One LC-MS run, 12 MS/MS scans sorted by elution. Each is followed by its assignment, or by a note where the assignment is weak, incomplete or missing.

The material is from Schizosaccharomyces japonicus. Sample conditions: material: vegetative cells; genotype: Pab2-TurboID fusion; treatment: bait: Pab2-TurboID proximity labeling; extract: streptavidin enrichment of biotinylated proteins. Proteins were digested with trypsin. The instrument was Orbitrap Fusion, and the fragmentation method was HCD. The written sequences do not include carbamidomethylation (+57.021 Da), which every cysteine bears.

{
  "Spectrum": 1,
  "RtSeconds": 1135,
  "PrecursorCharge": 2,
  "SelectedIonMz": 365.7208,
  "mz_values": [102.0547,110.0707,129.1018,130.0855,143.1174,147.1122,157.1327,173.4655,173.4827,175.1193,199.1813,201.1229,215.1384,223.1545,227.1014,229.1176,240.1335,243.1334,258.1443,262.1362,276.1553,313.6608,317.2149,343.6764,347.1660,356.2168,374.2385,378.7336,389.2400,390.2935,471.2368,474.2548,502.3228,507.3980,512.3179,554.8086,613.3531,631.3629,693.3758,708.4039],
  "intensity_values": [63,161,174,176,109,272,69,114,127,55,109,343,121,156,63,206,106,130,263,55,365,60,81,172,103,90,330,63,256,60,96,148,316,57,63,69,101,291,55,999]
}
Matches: not identified

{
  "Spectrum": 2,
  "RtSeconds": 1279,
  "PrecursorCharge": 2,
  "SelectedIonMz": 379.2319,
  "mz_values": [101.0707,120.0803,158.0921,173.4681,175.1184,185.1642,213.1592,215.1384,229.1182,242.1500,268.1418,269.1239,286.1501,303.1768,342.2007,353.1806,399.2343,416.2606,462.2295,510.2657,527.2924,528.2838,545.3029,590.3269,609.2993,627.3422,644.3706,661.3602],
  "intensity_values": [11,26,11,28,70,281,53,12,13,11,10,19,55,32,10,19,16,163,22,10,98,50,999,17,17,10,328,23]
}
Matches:
  LVEAVAR (prob. 30%)
  LVAEVAR (prob. 25%)
Two adjacent residues could be the other way round.
Annotation, taking the likeliest candidate: 158.0921 -> y1-NH3; 175.1184 -> y1; 185.1642 -> a2; 213.1592 -> b2; 229.1182 -> VE internal; 242.1500 -> AVA internal; 342.2007 -> b3; 399.2343 -> y4-NH3; 416.2606 -> y4; 527.2924 -> y5-H2O; 545.3029 -> y5; 627.3422 -> y6-NH3; 644.3706 -> y6

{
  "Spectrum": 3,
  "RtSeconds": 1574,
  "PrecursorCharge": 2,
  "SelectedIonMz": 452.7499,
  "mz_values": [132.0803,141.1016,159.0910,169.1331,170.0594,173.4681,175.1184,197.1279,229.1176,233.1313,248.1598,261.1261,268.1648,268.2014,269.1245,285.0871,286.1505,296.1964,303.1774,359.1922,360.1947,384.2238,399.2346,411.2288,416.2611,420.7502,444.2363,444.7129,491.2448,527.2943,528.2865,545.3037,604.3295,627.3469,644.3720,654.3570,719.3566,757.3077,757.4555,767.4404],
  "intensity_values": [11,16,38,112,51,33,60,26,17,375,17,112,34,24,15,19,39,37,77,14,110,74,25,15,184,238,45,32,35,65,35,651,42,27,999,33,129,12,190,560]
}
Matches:
  M(ox)IPSVSVR (prob. 35%)
Annotation: 175.1184 -> y1; 197.1279 -> b2-CH4SO; 233.1313 -> a2; 261.1261 -> b2; 420.7502 -> precursor-CH4SO^2; 444.2363 -> precursor-NH3^2; 627.3469 -> y6-NH3; 644.3720 -> y6; 757.4555 -> y7

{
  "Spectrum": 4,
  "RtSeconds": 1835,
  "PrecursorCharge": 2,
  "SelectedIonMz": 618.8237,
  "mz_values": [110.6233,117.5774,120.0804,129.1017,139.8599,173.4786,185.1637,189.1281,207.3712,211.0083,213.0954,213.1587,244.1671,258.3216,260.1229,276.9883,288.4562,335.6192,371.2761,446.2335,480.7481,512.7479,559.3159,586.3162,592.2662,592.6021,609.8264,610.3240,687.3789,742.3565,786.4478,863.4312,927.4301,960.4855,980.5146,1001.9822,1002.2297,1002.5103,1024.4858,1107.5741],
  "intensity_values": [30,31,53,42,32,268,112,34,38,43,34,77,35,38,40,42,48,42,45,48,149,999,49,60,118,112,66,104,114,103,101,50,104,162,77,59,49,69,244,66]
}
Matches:
  VIPGQGM(ox)LSYR (prob. 45%)
Annotation: 185.1637 -> a2; 213.1587 -> b2; 480.7481 -> y9-CH4SO^2; 512.7479 -> y9^2; 609.8264 -> precursor-H2O^2; 742.3565 -> y6; 863.4312 -> y8-CH4SO; 927.4301 -> y8; 960.4855 -> y9-CH4SO; 1024.4858 -> y9

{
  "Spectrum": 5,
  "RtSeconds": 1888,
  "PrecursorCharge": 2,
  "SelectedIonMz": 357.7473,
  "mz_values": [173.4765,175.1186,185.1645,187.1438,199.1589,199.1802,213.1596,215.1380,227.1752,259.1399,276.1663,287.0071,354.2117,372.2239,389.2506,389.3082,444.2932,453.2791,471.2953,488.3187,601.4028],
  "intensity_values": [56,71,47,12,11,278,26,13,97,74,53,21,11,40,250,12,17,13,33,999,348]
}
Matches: unassigned

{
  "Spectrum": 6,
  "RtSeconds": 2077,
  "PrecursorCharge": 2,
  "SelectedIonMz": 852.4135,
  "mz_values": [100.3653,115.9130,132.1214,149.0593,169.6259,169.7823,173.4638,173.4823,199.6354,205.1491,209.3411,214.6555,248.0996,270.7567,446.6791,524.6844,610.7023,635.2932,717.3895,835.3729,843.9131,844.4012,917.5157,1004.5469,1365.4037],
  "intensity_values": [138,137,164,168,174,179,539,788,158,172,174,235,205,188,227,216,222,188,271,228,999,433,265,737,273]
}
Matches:
  QNEEAQSSIEQLTAR (prob. 60%)
Annotation: 717.3895 -> y6; 843.9131 -> precursor-NH3^2; 917.5157 -> y8; 1004.5469 -> y9

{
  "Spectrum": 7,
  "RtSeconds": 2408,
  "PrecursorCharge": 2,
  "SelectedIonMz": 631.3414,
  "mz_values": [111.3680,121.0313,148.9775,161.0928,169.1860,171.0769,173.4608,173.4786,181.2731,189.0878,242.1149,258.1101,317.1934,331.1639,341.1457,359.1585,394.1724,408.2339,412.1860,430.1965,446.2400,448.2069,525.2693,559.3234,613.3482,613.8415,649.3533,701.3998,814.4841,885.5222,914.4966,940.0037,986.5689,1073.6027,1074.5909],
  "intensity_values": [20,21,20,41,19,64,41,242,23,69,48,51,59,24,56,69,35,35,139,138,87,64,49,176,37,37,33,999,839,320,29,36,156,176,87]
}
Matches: unknown

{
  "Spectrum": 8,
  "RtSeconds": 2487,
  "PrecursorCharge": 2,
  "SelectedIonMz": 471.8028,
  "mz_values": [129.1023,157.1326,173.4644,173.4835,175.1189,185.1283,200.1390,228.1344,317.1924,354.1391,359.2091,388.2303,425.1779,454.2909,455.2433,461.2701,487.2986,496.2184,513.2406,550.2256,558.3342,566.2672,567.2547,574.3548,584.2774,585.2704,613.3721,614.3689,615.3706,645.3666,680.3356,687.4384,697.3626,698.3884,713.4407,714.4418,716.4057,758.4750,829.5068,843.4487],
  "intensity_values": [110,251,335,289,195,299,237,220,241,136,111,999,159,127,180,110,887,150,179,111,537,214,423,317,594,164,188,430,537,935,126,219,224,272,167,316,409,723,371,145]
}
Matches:
  LAALLNLSK (prob. 95%)
Annotation: 129.1023 -> y1-H2O; 157.1326 -> a2; 185.1283 -> b2; 461.2701 -> y4; 574.3548 -> y5; 687.4384 -> y6; 758.4750 -> y7; 829.5068 -> y8
Likely also present: QNQAAALASAVAAAR (3+, m/z 471.59): 175.1189 -> y1; 317.1924 -> y3; 388.2303 -> y4; 487.2986 -> y5; 513.2406 -> b5; 558.3342 -> y6; 584.2774 -> b6; 645.3666 -> y7; 697.3626 -> b7; 716.4057 -> y8

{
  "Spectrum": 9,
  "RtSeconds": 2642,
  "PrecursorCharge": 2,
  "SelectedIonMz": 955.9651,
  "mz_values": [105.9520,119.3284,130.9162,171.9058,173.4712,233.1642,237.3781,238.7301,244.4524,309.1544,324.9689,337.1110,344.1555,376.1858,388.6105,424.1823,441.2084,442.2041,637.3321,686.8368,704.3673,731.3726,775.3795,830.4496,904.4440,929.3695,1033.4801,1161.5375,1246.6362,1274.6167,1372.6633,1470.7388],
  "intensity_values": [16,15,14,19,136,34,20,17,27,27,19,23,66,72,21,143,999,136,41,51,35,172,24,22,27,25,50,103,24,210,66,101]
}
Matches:
  FIDYPNTETVPIDCVK (prob. 85%)
Annotation: 233.1642 -> a2; 376.1858 -> b3; 686.8368 -> y12^2; 731.3726 -> y6; 830.4496 -> y7; 1372.6633 -> y12

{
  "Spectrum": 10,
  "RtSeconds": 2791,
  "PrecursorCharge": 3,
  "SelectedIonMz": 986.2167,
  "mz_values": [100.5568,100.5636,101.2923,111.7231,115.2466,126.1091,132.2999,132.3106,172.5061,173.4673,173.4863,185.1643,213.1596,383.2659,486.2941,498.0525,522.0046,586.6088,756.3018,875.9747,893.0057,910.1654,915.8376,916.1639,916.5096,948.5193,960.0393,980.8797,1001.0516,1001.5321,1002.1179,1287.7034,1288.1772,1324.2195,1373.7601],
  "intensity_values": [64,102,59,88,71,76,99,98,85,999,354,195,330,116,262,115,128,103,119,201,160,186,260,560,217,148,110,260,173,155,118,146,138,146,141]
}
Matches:
  VIVASSSSILHIPHTLESETQIKPEIK (prob. 60%)
Annotation: 185.1643 -> a2; 213.1596 -> b2; 383.2659 -> b4; 486.2941 -> y4; 893.0057 -> b17^2; 1001.0516 -> b19^2; 1287.7034 -> y23^2

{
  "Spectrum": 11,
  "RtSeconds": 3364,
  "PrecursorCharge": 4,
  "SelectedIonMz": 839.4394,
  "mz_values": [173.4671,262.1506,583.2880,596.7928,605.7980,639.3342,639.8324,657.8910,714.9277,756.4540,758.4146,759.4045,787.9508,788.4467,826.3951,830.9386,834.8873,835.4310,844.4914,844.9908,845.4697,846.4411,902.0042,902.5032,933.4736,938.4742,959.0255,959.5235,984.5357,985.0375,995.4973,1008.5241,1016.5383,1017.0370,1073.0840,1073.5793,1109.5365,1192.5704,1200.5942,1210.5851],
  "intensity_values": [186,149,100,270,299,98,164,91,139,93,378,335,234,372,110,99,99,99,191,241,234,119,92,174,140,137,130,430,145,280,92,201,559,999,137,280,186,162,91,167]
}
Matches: no peptide assigned

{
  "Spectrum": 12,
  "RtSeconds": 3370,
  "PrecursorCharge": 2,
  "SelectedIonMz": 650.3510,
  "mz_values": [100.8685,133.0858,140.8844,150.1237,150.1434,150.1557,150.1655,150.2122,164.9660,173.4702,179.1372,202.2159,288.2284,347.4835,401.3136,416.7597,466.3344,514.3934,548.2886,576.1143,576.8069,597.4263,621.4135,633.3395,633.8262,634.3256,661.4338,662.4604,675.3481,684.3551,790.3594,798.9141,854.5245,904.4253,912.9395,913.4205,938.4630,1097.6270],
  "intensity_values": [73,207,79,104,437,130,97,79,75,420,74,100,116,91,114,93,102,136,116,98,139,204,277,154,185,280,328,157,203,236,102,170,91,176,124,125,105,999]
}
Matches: unknown